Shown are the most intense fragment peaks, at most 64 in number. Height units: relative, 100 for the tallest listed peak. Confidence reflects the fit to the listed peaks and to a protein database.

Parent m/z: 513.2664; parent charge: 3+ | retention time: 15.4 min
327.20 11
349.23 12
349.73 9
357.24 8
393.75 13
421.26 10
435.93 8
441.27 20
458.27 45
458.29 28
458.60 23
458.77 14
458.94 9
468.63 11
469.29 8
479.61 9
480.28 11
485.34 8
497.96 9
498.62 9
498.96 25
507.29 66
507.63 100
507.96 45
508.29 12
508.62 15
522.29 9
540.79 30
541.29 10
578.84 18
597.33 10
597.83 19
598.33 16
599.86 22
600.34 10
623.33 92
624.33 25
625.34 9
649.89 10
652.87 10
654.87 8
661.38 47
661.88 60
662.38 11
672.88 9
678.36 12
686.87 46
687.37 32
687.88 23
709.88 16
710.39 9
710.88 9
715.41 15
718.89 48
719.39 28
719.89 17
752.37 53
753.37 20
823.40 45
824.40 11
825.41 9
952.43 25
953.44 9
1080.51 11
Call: TDKLKEAETRAEF
Reliability: 99%
Modified residues: none; Elemental formula: C66H108N18O24; Calculated mass: 1536.7784 Da; Precursor mass error: -0.7 ppm; Intensity explained: 49%; Backbone bonds with an ion: 10 of 12; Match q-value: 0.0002; Residues the ladder does not order: R10-E12
Fragment assignments: parent-H2O³⁺ = 507.63; y5 = 623.33; y6 = 752.37; y12²⁺ = 718.89; y11²⁺ = 661.38; b12²⁺ = 686.87; b4 or b8²⁺ = 458.27; y7 = 823.40; y9²⁺ = 540.79; y5 isotope = 624.33; y8 = 952.43; b4-NH3 or y11³⁺ = 441.27; y6 isotope = 753.37; b6 = 715.41; b7²⁺ = 393.75; b3-H2O = 327.20; y9 = 1080.51; y7 isotope = 824.40; y10²⁺ = 597.33; y8 isotope = 953.44; y4 = 522.29

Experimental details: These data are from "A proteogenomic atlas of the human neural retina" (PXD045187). The sample analysed here came from Homo sapiens. Sample conditions: material: neural retina; clinical group: healthy (no visual impairment). The digestion used chymotrypsin. The instrument was timsTOF Pro 2. Fragments were measured at unit resolution, so match them within 0.5 m/z.